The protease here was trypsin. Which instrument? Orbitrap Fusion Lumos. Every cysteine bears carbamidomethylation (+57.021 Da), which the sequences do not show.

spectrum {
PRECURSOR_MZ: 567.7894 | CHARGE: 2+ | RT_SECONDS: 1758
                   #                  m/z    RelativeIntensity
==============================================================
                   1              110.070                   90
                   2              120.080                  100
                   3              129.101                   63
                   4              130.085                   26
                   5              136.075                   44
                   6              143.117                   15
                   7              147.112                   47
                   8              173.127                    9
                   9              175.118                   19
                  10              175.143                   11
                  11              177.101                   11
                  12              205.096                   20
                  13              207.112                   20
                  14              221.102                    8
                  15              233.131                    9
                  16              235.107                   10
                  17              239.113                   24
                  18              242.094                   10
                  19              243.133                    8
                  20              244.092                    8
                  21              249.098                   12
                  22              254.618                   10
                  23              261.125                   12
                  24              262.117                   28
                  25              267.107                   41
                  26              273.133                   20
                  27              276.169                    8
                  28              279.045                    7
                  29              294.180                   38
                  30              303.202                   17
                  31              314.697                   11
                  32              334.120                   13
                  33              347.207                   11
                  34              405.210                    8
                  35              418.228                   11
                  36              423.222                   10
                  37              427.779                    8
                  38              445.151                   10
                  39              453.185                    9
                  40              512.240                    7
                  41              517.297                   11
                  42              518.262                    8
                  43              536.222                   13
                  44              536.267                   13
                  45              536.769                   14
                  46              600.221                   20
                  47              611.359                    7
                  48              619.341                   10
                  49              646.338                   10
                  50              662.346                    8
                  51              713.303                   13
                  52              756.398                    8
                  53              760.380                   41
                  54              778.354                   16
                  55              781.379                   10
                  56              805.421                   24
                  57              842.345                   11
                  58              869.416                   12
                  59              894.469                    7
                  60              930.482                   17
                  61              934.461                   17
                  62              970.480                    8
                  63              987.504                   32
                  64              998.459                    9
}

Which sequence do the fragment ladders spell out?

The precursor is at m/z 567.7894, its charge is 2+, and its neutral mass is 1133.564 Da.

y ions in order from the C-terminus, measured from water plus a proton (19.018):
y1 147.112: +128.094 = K
y 303.202: +156.090 = possibly R, or G + V
y 418.228: +115.026 = D
y 517.297: +99.069 = V
y 646.338: +129.041 = E
y 760.380: +114.042 = N
y 930.482: +170.102 = possibly A + V, or G + L/I
y 987.504: +57.022 = G
Remainder from the last y ion to MH+: 147.07 = F

b ladder as read from the N-terminus, with a proton (1.007) as the base:
b2 205.096: +204.089 = possibly F + G
b3 262.117: +57.021 = G

b 262.117 plus y 760.380 differs from the neutral mass plus two protons by 113.08 = L/I

So far the sequence reads FGGLNEVD(156.090 Da)K, with masses in place of the unread parts. Read L as L or I.

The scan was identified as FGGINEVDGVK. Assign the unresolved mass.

156.090 = GV (calculated 156.090)
Calculated mass 1133.572 Da; observed 1133.564 Da.

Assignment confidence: 0.99
Interpreted peaks: [(120.080, "imm F"), (129.101, "y1-H2O+"), (130.085, "y1-NH3+"), (147.112, "y1+"), (177.101, "a2+"), (205.096, "b2+"), (262.117, "b3+"), (303.202, "y3+"), (418.228, "y4+"), (517.297, "y5+"), (646.338, "y6+"), (760.380, "y7+"), (930.482, "y9+"), (987.504, "y10+")]